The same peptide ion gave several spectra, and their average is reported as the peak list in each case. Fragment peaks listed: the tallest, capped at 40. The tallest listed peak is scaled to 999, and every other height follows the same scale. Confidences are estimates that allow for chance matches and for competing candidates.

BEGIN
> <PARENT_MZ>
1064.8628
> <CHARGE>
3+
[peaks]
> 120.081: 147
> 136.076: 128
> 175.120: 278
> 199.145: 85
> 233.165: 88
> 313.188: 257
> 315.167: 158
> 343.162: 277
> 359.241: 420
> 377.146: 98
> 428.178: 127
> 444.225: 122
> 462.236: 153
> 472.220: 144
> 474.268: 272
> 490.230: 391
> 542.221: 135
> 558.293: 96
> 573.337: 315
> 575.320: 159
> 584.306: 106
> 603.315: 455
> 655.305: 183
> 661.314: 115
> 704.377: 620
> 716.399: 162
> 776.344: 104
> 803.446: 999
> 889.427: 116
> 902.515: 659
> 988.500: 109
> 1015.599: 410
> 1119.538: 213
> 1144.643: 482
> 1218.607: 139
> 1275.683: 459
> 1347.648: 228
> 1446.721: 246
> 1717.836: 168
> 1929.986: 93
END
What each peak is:
| m/z | ion |
|---|---|
| 175.120 | y_1 +R |
| 359.241 | y_3 +AL |
| 474.268 | y_4 +D |
| 573.337 | y_5 +V |
| 704.377 | y_6 +M |
| 803.446 | y_7 +V |
| 902.515 | y_8 +V |
| 1015.599 | y_9 +L |
| 1144.643 | y_10 +E |
| 1275.683 | y_11 +M |
| 1929.986 | y_17 |
| 988.500 | y_26(3+) |
| 343.162 | b_4 |
| 490.230 | b_5 +F |
| 603.315 | b_6 +I |
| 716.399 | b_7 +I |
| 472.220 | b_5-H2O |
| 315.167 | a_4 |
| 462.236 | a_5 |
| 575.320 | a_6 |
| 199.145 | int(VV) |
| 428.178 | int(PTND) |
| 542.221 | int(PTNDN) |
| 655.305 | int(PTNDNL) |
| 120.081 | immonium F |
Call: GGDIFIIQSTC(cam)APTNDNLMELVVMVDALR, probability 0.99
Mods: carbamidomethylation on C11
Elemental formula: C137H226N36O45S3
Explained intensity: 78%
Protein's organism: Escherichia coli
Residues the ladder does not order: G1-D3, Q8-A12, P13-L18, A27-L28

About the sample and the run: Species of origin: Escherichia coli. The fragmentation method was HCD.